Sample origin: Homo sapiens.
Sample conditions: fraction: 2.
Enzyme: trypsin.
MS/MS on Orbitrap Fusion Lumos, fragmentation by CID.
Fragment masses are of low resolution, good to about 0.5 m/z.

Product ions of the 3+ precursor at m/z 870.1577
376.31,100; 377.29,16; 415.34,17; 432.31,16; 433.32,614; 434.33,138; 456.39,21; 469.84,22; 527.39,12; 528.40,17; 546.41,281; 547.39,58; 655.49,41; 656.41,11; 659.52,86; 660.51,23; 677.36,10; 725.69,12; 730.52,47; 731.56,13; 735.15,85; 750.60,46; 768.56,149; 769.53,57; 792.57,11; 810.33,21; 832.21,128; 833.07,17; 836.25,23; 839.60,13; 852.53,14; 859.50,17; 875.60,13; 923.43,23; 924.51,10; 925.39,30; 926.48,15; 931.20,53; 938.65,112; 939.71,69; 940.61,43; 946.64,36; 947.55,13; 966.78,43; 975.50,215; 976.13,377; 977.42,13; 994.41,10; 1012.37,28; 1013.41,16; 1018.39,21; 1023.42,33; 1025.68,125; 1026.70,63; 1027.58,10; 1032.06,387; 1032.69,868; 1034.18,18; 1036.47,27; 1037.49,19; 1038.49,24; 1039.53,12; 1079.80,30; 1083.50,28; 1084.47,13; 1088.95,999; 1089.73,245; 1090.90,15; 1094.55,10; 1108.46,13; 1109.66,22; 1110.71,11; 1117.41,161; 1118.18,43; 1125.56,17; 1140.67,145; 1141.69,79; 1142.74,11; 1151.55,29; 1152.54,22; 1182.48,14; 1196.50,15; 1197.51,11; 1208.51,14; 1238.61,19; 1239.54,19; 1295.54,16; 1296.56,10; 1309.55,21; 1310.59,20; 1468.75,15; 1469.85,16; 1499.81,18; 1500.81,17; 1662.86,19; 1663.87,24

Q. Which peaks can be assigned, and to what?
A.
376.31,y1 +K[TMT6plex]
433.32,y2 +G
546.41,y3 +L
659.52,y4 +I
730.52,y5 +A
946.64,y7 +SE
1109.66,y8 +Y
735.15,y11^2 +PDF
836.25,y13^2 +SD
456.39,b2 +[TMT6plex]-LI
655.49,b4 +AQ
768.56,b5 +I
938.65,b7 +VA
469.84,b7^2
1025.68,b8 +S
1140.67,b9 +D
832.21,b13^2
975.50,b16^2 +SEA
1032.06,b17^2 +I
1088.95,b18^2 +L
1117.41,b19^2 +G
931.20,b15-H2O^2
1079.80,b18-H2O^2
377.29,y1 isotope
434.33,y2 isotope
547.39,y3 isotope
656.41,b4 isotope
660.51,y4 isotope
731.56,y5 isotope
769.53,b5 isotope
939.71,b7 isotope
947.55,y7 isotope
1026.70,b8 isotope
1110.71,y8 isotope
1141.69,b9 isotope

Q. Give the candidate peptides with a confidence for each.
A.
1. [TMT6plex]-LIAQIVASDPDFYSEAILGK[TMT6plex] (0.99)